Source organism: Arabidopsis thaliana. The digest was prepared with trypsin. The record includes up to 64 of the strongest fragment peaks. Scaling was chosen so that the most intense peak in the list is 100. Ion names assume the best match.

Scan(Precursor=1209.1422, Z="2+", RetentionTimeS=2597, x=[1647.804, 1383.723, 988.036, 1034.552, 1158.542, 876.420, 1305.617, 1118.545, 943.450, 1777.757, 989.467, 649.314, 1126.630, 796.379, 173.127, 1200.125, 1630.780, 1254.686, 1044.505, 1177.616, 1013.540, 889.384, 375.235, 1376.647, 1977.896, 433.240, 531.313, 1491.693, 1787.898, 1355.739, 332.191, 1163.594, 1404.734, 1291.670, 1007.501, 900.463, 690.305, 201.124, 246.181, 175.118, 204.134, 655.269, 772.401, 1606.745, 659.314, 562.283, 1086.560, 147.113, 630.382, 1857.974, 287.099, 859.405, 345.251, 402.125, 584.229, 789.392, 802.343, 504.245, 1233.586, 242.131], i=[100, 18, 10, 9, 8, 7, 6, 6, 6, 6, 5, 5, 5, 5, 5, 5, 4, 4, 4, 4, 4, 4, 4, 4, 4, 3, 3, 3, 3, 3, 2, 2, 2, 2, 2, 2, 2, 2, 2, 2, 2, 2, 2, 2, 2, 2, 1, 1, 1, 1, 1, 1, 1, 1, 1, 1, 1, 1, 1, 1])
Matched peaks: 147.113 y1 | 246.181 y2 | 345.251 y3 | 531.313 y5 | 630.382 y6 | 1034.552 y10 | 1163.594 y11 | 1404.734 y13 | 659.314 b5 | 772.401 b6 | 900.463 b7 | 1013.540 b8 | 1126.630 b9 | 1254.686 b10 | 1383.723 b11 | 1787.898 b15 | 1086.560 b19(2+) | 1355.739 a11 | 1200.125 prec-18(2+) | 504.245 PGSYV internal
Interpretation: MLREELQLLQEPGSYVGEVVK
Reliability: confident
Mods: none
Share of listed intensity explained: 24%
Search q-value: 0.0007
Neutral mass: 2416.270 Da
Order taken from the database: M1-E5, P12-Y15, G17-E18